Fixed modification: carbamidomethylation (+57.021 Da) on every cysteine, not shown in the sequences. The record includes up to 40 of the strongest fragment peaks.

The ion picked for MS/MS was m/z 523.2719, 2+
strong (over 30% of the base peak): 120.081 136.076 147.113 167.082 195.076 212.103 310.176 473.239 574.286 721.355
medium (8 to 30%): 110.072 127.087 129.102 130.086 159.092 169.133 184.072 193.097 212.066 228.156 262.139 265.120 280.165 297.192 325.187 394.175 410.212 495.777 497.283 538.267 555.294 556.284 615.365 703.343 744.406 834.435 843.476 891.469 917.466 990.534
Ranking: {"(+26)-QGLFTYYK": 0.90}
Modifications: an acetaldehyde adduct on the N-terminus
Calculated mass: 1044.5280 Da
Matched intensity: 70%
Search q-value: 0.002
Protein's organism: Equus caballus
Neutral mass: 1044.529 Da
Marked peaks:
120.081,Imm-F
127.087,a1
129.102,y1-H2O
130.086,y1-NH3
136.076,Imm-Y
147.113,y1
195.076,b2-NH3
212.103,b2
265.120,int(TY)
297.192,a3
310.176,y2
325.187,b3
473.239,y3
555.294,b5-H2O
574.286,y4
703.343,y5-H2O
721.355,y5
834.435,y6
891.469,y7

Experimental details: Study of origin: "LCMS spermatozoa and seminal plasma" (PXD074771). The sample was sourced from Equus caballus. Digest: trypsin. Acquired on Q Exactive HF with HCD.